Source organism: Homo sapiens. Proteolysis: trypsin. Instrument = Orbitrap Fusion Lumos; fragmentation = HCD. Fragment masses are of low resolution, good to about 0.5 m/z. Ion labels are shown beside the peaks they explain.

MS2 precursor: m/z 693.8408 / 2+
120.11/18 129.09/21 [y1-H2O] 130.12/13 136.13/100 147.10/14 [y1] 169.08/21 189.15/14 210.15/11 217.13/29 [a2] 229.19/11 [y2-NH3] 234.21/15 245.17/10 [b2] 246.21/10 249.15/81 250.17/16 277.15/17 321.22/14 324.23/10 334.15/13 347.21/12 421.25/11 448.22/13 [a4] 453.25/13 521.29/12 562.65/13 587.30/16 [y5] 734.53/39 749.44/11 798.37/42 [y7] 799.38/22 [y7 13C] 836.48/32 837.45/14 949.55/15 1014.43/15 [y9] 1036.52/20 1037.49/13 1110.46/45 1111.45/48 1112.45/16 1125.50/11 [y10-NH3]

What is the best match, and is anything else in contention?
LMQCLPNPEDVK
Match confidence: almost certain
Other contenders: n/a

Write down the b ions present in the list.
b2.

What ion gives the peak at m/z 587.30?
m/z 587.30 corresponds to y5, i.e. the last 5 residues (PEDVK), charge 1+.

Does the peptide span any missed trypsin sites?
No missed cleavages.